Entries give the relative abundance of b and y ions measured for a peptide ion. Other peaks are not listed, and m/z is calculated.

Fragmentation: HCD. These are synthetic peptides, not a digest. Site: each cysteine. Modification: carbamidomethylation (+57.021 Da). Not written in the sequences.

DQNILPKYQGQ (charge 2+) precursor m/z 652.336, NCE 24
147.076 65 y(1)
204.098 109 y(2)
244.093 299 b(2)
332.156 23 y(3)
358.136 394 b(3)
417.229 5 y(7)(2+)
471.220 519 b(4)
495.220 24 y(4)
530.793 9 y(9)(2+)
579.301 5 b(10)(2+)
584.304 223 b(5)
594.822 5 y(10)(2+)
623.315 39 y(5)
681.357 8 b(6)
720.367 999 y(6)
833.452 616 y(7)
946.536 91 y(8)
972.515 23 b(8)
1060.579 136 y(9)
1100.573 63 b(9)
1157.595 21 b(10)

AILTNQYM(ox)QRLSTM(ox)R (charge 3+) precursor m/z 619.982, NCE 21
185.128 298 b(2)
298.213 121 b(3)
399.260 76 b(4)
454.243 7 y(7)(2+)
510.234 8 y(4)
513.303 6 b(5)
527.760 50 y(8)(2+)
609.292 188 y(9)(2+)
641.362 10 b(6)
673.321 127 y(10)(2+)
730.343 375 y(11)(2+)
780.867 782 y(12)(2+)
837.409 999 y(13)(2+)

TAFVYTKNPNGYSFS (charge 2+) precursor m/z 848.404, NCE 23
173.092 178 b(2)
253.118 253 y(2)
320.160 999 b(3)
340.150 222 y(3)
419.229 544 b(4)
503.214 80 y(4)
582.292 203 b(5)
597.301 64 b(11)(2+)
678.833 130 b(12)(2+)
683.340 147 b(6)
688.828 63 y(12)(2+)
722.349 207 b(13)(2+)
762.362 154 y(13)(2+)
771.331 367 y(7)
795.883 108 b(14)(2+)
811.435 131 b(7)
885.374 212 y(8)
925.478 325 b(8)
1013.469 330 y(9)
1114.516 571 y(10)
1136.573 89 b(10)
1193.595 85 b(11)
1277.580 760 y(11)
1356.658 230 b(12)
1376.648 189 y(12)
1443.690 98 b(13)

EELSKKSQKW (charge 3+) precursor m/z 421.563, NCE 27
205.097 191 y(1)
259.092 118 b(2)
274.645 34 y(4)(2+)
333.192 86 y(2)
338.692 78 y(5)(2+)
402.740 174 y(6)(2+)
446.256 999 y(7)(2+)
461.251 23 y(3)
502.798 965 y(8)(2+)
529.796 668 b(9)(2+)
548.283 153 y(4)
567.319 164 y(9)(2+)
676.378 131 y(5)
804.473 27 y(6)
891.505 42 y(7)
930.489 11 b(8)

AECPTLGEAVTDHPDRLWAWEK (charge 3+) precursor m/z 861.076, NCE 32
147.113 325 y(1)
201.087 548 b(2)
276.155 135 y(2)
361.118 627 b(3)
462.235 333 y(3)
533.272 222 y(4)
600.812 86 y(9)(2+)
669.341 496 y(10)(2+)
719.351 105 y(5)
777.378 195 y(12)(2+)
862.431 387 y(14)(2+)
926.952 179 y(15)(2+)
955.463 818 y(16)(2+)
988.536 216 y(7)
1012.005 266 y(17)(2+)
1062.529 343 y(18)(2+)
1111.055 999 y(19)(2+)
1200.616 538 y(9)
1337.675 425 y(10)
1452.702 118 y(11)
1553.750 150 y(12)